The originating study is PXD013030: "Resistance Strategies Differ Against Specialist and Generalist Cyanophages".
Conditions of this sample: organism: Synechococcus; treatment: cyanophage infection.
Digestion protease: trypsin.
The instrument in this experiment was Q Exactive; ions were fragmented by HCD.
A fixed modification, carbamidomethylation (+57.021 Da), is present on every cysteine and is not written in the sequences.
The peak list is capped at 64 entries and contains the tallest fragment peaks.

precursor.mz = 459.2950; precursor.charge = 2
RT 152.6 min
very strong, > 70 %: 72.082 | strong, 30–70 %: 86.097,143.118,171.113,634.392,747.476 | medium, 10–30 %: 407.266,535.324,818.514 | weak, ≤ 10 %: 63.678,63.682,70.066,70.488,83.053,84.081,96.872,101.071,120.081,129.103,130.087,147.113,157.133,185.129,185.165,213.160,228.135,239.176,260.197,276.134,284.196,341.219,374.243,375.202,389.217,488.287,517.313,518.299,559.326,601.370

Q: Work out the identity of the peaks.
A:
72.082: imm. V
84.081: imm. K-NH3
86.097: imm. L/I
101.071: imm. Q
120.081: imm. F
129.103: y1-H2O
130.087: y1-NH3
143.118: a2
147.113: y1
157.133: internal-AI-CO
171.113: b2
185.129: internal-AI
185.165: internal-IV-CO
213.160: internal-IV
228.135: internal-VQ
260.197: y2
276.134: internal-QF
284.196: b3
341.219: internal-IVQ
374.243: y6++
375.202: internal-VQF
389.217: internal-QFI
407.266: y3
488.287: internal-IVQF
517.313: y4-H2O
518.299: y4-NH3
535.324: y4
634.392: y5
747.476: y6
818.514: y7

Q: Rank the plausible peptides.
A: VAIVQFIK
How sure: very high

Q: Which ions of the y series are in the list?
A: y1, y2, y3, y4, y5, y6 and y7.

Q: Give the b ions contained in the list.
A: b2 and b3.

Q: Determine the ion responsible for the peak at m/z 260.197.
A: The ion y2 gives the peak at m/z 260.197; it corresponds to the last 2 residues (IK), charge 1+.

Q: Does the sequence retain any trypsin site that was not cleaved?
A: Zero.